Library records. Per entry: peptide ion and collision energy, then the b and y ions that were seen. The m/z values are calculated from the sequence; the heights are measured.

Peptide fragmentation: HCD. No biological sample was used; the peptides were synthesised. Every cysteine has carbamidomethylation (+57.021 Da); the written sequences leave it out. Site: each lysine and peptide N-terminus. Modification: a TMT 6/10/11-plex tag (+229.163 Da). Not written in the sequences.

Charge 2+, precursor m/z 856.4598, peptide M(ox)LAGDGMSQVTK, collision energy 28
376.276|4299(y1+) 377.206|3301(b1+) 477.323|4399(y2+) 490.290|2400(b2+) 561.327|2600(b3+)
576.392|1899(y3+) 618.348|700(b4+) 668.361|500(y11++) 704.450|1000(y4+) 733.375|7300(b5+)
790.397|600(b6+) 791.482|2100(y5+) 921.437|1000(b7+) 922.523|600(y6+) 979.544|10000(y7+)
1008.469|300(b8+) 1094.571|600(y8+) 1151.593|2800(y9+) 1222.630|1899(y10+) 1235.596|700(b10+)
1335.714|1500(y11+) 1336.644|1100(b11+)

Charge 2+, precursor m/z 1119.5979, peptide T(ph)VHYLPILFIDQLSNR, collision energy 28
175.119|1000(y1+) 411.184|4299(b1+) 510.253|1700(b2+) 617.337|7300(y5+) 647.312|2500(b3+)
810.375|2800(b4+) 845.448|800(y7+) 923.459|5801(b5+) 992.516|1700(y8+) 1105.600|1400(y9+)
1315.737|10000(y11+) 1428.821|4500(y12+) 1591.884|2500(y13+) 1621.859|1600(b11+) 1728.943|3000(y14+)
1828.012|1801(y15+)

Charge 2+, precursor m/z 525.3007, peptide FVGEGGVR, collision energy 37
175.119|8799(y1+) 274.187|300(y2+) 331.209|300(y3+) 377.239|4800(b1+) 388.230|7598(y4+)
476.307|2900(b2+) 517.273|500(y5+) 533.328|2400(b3+) 574.294|3000(y6+) 662.371|4299(b4+)
673.363|4500(y7+) 719.393|2100(b5+) 776.414|10000(b6+) 875.482|2700(b7+)

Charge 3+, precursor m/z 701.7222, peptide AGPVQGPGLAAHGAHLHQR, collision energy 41
175.119|5000(y1+) 301.207|3501(b1+) 303.178|1400(y2+) 345.693|200(y5++) 358.229|10000(b2+)
381.212|100(y6++) 440.236|2200(y3+) 455.282|1500(b3+) 478.252|400(y8++) 553.320|1400(y4+)
554.350|7300(b4+) 671.875|200(b13++) 682.409|5601(b5+) 690.379|1500(y5+) 739.430|5801(b6+)
761.417|800(y6+) 818.438|3701(y7+) 893.504|3301(b8+) 955.497|1400(y8+) 1006.588|800(b9+)
1026.534|1000(y9+) 1077.625|800(b10+) 1097.571|900(y10+) 1148.662|500(b11+) 1210.655|300(y11+)
1267.677|200(y12+) 1364.729|200(y13+) 1421.751|300(y14+)

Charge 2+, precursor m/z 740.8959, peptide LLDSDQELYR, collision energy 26
175.119|3999(y1+) 343.254|3999(b1+) 451.266|2000(y3+) 456.338|2000(b2+) 571.365|10000(b3+)
708.367|10000(y5+) 773.424|10000(b5+) 910.427|10000(y7+) 1025.453|2000(y8+) 1030.525|3999(b7+)
1138.537|3999(y9+) 1143.609|2000(b8+) 1306.673|2000(b9+)

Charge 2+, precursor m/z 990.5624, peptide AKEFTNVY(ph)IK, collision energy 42
301.207|2400(b1+) 376.276|10000(y1+) 489.360|3000(y2+) 518.316|900(b5++) 575.337|3601(b6++)
624.871|1400(b7++) 658.465|4099(b2+) 732.389|1600(y3+) 746.386|400(b8++) 787.508|3999(b3+)
831.458|1100(y4+) 934.576|1500(b4+) 945.501|400(y5+) 1035.624|1300(b5+) 1046.548|400(y6+)
1149.667|4900(b6+) 1193.617|300(y7+) 1248.735|1899(b7+)

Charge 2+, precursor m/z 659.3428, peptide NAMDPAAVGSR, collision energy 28
175.119|400(y1+) 319.172|200(y3+) 344.213|600(b1+) 415.250|400(b2+) 418.241|100(y4+)
546.291|300(b3+) 657.368|10000(y7+) 661.318|9199(b4+) 772.395|200(y8+) 829.408|200(b6+)
900.445|400(b7+) 903.435|200(y9+) 974.472|300(y10+) 999.513|300(b8+)

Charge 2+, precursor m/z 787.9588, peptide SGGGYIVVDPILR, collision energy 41
175.119|2600(y1+) 288.203|400(y2+) 317.202|500(b1+) 374.224|300(b2+) 401.287|100(y3+)
431.245|300(b3+) 488.267|1000(b4+) 498.340|10000(y4+) 651.330|2900(b5+) 764.414|2300(b6+)
863.482|1200(b7+) 962.551|300(b8+) 1077.578|1200(b9+)

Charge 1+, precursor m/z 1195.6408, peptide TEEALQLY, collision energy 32
182.081|100(y1+) 331.218|1100(b1+) 460.260|2200(b2+) 589.303|6602(b3+) 660.340|10000(b4+)
773.424|7900(b5+) 901.483|10000(b6+) 1014.567|2800(b7+)